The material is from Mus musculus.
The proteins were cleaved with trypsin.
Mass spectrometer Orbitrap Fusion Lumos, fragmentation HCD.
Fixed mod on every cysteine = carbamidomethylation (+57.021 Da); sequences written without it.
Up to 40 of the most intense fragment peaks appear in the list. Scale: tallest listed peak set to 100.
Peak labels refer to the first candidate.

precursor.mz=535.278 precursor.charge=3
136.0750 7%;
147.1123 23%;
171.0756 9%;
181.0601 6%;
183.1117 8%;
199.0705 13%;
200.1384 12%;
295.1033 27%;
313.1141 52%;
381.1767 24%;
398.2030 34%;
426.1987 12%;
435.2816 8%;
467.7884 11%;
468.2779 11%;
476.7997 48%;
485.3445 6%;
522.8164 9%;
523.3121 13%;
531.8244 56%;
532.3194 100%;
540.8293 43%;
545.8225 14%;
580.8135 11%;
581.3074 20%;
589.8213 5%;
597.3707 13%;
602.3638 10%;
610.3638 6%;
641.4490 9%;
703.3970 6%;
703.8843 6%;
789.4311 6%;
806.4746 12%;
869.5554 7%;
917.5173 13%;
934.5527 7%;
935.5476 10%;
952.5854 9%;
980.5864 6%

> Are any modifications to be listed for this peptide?
Yes, as follows: cyclisation to pyroglutamate on the N-terminus and phosphorylation on T6.

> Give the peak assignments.
  147.1123 y1
  171.0756 a2
  181.0601 b2-H2O
  199.0705 b2
  295.1033 b3-H2O
  313.1141 b3
  398.2030 a4
  426.1987 b4
  435.2816 y7²⁺
  476.7997 y8-H3PO4²⁺
  485.3445 y4
  540.8293 y9-H3PO4²⁺
  580.8135 y9-H2O²⁺
  581.3074 y9-NH3²⁺
  589.8213 y9²⁺
  597.3707 y10-H3PO4²⁺
  641.4490 y5
  869.5554 y7
  952.5854 y8-H3PO4

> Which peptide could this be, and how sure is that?
[Gln->pyro-Glu]-QSNIQT[Phospho]LDRPIKK
Estimated probability: 99%
Next best: none close

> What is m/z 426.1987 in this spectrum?
Peak at m/z 426.1987, assigned b4: the first 4 residues (QSNI), charge 1+.

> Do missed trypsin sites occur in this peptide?
The peptide has 1, after K12.

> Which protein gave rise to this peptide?
BTB/POZ domain-containing protein KCTD16 (Kctd16, Q5DTY9), residues 335 to 347.